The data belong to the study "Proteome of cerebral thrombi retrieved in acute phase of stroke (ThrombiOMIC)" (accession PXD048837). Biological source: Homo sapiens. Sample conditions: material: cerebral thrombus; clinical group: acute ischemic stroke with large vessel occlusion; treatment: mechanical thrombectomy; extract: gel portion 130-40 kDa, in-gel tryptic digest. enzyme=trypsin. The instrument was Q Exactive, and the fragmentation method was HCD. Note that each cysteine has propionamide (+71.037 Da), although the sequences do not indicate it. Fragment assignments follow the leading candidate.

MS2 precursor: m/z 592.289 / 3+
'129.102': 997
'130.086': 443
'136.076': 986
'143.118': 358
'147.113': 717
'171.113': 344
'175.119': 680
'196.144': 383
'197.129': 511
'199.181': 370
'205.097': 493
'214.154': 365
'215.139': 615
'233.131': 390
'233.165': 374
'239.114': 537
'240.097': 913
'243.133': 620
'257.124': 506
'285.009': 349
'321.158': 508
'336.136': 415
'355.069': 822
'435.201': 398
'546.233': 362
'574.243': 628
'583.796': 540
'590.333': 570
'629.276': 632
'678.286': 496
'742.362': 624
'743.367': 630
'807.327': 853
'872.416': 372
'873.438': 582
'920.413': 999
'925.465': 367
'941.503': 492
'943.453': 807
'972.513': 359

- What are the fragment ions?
  147.113 [y1], 321.158 [y2], 435.201 [y3], 678.286 [y5], 807.327 [y6], 920.413 [y7], 243.133 [b2], 629.276 [b5], 742.362 [b6], 129.102 [y1-H2O], 130.086 [y1-NH3], 546.233 [y4-NH3], 215.139 [a2]

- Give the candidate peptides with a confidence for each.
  {"LEEEQIILEDQNCK": "99%"}